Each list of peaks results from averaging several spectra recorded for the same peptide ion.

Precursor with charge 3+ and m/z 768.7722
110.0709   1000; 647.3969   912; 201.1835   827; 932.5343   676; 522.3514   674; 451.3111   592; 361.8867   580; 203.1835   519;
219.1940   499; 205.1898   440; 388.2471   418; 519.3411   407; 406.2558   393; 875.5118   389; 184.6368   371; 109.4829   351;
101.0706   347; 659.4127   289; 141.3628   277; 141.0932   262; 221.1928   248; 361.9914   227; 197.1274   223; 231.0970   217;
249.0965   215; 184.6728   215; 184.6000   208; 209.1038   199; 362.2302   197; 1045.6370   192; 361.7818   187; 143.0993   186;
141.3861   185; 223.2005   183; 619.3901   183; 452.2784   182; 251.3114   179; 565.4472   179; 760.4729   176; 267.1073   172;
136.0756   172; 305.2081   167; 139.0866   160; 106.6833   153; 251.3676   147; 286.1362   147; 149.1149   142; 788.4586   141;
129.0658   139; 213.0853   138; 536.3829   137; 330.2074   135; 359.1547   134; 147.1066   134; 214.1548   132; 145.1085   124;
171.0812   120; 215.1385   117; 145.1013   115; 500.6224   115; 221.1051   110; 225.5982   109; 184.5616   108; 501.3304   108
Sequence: (+304.21)-TLQIDGITEQIEHAK(+304.21)
Confidence in the match: 99%
Monoisotopic mass: 2303.2946 Da
Bonds covered: 11 of 14
Residues the ladder does not order: T8-I11
Marked peaks:
110.0709   1000 immonium H; 647.3969   912 b3; 201.1835   827 ?; 932.5343   676 b6; 522.3514   674 y2; 451.3111   592 y1; 361.8867   580 ?; 203.1835   519 ?;
219.1940   499 ?; 205.1898   440 ?; 388.2471   418 ?; 519.3411   407 b2; 406.2558   393 b1; 875.5118   389 b5; 184.6368   371 ?; 109.4829   351 ?;
101.0706   347 immonium Q; 659.4127   289 y3; 141.3628   277 ?; 141.0932   262 ?; 221.1928   248 ?; 361.9914   227 ?; 197.1274   223 ?; 231.0970   217 ?;
249.0965   215 ?; 184.6728   215 ?; 184.6000   208 ?; 209.1038   199 ?; 362.2302   197 ?; 1045.6370   192 b7; 361.7818   187 ?; 143.0993   186 ?;
141.3861   185 ?; 223.2005   183 ?; 619.3901   183 a3; 452.2784   182 ?; 251.3114   179 ?; 565.4472   179 ?; 760.4729   176 b4; 267.1073   172 ?;
136.0756   172 ?; 305.2081   167 tag ion; 139.0866   160 ?; 106.6833   153 ?; 251.3676   147 ?; 286.1362   147 int. IDG; 149.1149   142 ?; 788.4586   141 y4;
129.0658   139 ?; 213.0853   138 ?; 536.3829   137 ?; 330.2074   135 y3 2+; 359.1547   134 int. TEQ; 147.1066   134 ?; 214.1548   132 ?; 145.1085   124 ?;
171.0812   120 ?; 215.1385   117 ?; 145.1013   115 ?; 500.6224   115 ?; 221.1051   110 ?; 225.5982   109 ?; 184.5616   108 ?; 501.3304   108 b2-H2O

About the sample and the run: The specimen is from Arabidopsis thaliana. Precursor fragmentation: HCD.